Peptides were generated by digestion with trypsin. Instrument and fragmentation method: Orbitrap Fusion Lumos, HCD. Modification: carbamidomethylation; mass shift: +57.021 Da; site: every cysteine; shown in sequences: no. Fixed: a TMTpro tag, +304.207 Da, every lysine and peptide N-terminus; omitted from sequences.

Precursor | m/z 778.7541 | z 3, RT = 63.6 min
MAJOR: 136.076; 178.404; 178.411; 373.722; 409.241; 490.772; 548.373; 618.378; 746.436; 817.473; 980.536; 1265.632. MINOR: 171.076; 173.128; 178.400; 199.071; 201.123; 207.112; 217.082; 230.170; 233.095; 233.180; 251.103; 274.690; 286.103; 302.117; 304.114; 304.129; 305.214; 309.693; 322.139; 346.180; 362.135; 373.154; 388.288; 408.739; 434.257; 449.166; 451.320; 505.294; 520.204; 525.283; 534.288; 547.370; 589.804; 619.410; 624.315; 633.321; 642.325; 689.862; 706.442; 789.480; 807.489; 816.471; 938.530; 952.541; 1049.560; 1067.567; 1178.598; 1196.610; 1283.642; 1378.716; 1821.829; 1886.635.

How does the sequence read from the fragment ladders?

The neutral mass of the precursor (m/z 778.7541, 3+) is 2333.240 Da.

From the C-terminus, the y series, with water plus one proton (19.018) as its origin:
y1 451.320: +432.302 = K(+304.21)
y2 548.373: +97.053 = P
y3 619.410: +71.037 = A
y4 706.442: +87.032 = S
y5 807.489: +101.047 = T
y6 938.530: +131.041 = M
Gap between the last y ion and the whole peptide (MH+): 1395.72 = an unread stretch

The b ions, taken from the N-terminus, build up from a proton (1.007):
b1 434.257: +433.250 = E with the terminal +304.21
b2 505.294: +71.037 = A
b3 618.378: +113.084 = L/I
b4 746.436: +128.058 = Q
b5 817.473: +71.037 = A
b6 980.536: +163.063 = Y
b7 1067.567: +87.031 = S
b8 1196.610: +129.043 = E
b9 1283.642: +87.032 = S

Given the precursor mass, the b ion at 1283.642 and the y ion at 938.530 break bonds that are 113.08 apart: L/I

The spectrum is assigned to EAIQAYSESLMTSAPK, calculated mass 2333.243 Da. The mass differences alone cannot distinguish L from I.

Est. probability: 99%
Matched peaks: [(548.373, "y2"), (817.473, "b5"), (980.536, "b6"), (746.436, "b4"), (136.076, "Y immonium"), (618.378, "b3"), (1265.632, "b9-H2O"), (807.489, "y5"), (619.410, "y3"), (451.320, "y1"), (706.442, "y4"), (286.103, "int SES-H2O"), (505.294, "b2"), (938.530, "y6"), (1283.642, "b9"), (1067.567, "b7"), (1196.610, "b8"), (274.690, "y2++"), (434.257, "b1"), (304.114, "int SES"), (305.214, "whole tag"), (1378.716, "b10-H2O"), (199.071, "int SE-H2O"), (304.129, "int AYS-H2O"), (1049.560, "b7-H2O"), (233.095, "int MT"), (789.480, "y5-H2O"), (173.128, "int SL-CO"), (217.082, "int SE"), (322.139, "int AYS"), (201.123, "int SL"), (1178.598, "b8-H2O"), (251.103, "int YS"), (346.180, "int LMT"), (952.541, "a6")]